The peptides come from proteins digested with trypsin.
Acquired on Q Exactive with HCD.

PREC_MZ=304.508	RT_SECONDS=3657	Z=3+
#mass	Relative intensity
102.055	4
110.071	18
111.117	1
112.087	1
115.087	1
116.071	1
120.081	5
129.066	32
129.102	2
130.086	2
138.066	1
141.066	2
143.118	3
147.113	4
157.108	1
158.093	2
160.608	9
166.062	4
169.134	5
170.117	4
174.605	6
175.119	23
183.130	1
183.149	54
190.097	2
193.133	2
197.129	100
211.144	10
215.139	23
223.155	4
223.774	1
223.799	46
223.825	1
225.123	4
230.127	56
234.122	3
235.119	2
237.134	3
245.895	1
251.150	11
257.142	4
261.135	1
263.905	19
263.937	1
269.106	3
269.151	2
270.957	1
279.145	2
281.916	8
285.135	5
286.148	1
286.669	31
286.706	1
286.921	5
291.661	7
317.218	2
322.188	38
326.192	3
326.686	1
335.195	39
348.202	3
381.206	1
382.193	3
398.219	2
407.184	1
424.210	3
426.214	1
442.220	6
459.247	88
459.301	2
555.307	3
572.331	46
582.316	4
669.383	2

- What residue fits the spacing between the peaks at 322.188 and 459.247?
  The gap comes to 137.059. The residue that fits is histidine (H), residue mass 137.059.

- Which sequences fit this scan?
  EIPLHFR
ID confidence: 0.99

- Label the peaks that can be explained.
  {"459.25": "y3", "230.13": "y3(2+)", "183.15": "internal IP-CO", "572.33": "y4", "223.80": "y5(3+)", "335.20": "y5(2+)", "322.19": "y2", "286.67": "y4(2+)", "215.14": "a2", "175.12": "y1", "110.07": "imm(H)", "251.15": "internal LH", "211.14": "internal IP", "442.22": "y3-NH3", "120.08": "imm(F)", "285.14": "internal HF", "102.06": "a1", "257.14": "internal HF-CO", "223.16": "internal LH-CO", "225.12": "b2-H2O", "348.20": "internal PLH", "555.31": "y4-NH3", "158.09": "y1-NH3", "398.22": "internal LHF", "669.38": "y5", "326.69": "y5-NH3(2+)", "112.09": "imm(R-NH3)", "157.11": "y1-H2O"}